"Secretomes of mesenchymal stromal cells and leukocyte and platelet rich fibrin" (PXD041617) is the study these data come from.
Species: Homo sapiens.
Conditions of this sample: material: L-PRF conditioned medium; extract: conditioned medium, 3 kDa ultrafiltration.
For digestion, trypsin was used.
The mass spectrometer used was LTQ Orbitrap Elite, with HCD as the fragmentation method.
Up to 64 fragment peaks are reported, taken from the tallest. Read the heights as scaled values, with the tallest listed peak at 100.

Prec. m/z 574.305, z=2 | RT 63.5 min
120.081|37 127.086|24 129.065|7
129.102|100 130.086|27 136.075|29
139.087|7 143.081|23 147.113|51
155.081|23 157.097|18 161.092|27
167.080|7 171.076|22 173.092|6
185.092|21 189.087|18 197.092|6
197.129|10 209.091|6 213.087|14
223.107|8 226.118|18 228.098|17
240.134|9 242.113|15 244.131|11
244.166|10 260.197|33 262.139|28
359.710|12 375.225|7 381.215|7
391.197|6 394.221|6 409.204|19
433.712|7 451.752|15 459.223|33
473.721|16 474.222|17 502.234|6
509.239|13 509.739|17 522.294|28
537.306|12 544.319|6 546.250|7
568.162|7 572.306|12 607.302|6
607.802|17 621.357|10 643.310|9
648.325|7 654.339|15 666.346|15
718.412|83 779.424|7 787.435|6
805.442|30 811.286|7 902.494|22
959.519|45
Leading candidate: STGPSPVFDIK, 99%
Calculated monoisotopic mass: 1146.5921 Da; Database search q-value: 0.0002; Protein: Receptor-type tyrosine-protein phosphatase eta (PTPRJ, Q12913); Location: 116-126; Residues the ladder does not order: S1-T2
Peak assignments:
imm F	120.081
int(GP-CO)	127.086
y1-H2O	129.102
y1-NH3	130.086
y1	147.113
int(GP)	155.081
int(PS-CO)	157.097
a2	161.092
int(PS-H2O)	167.080
b2-H2O	171.076
int(PS)	185.092
b2	189.087
int(PV)	197.129
b3-H2O	228.098
int(GPS)	242.113
y2	260.197
y6(2+)	359.710
y3	375.225
int(PSPV)	381.215
y7-H2O(2+)	394.221
y8(2+)	451.752
int(PVFD)	459.223
b6-H2O	509.239
y4	522.294
int(PVFDI)	572.306
y5	621.357
int(PSPVFD)	643.310
y6	718.412
y7-H2O	787.435
y7	805.442
y8	902.494
y9	959.519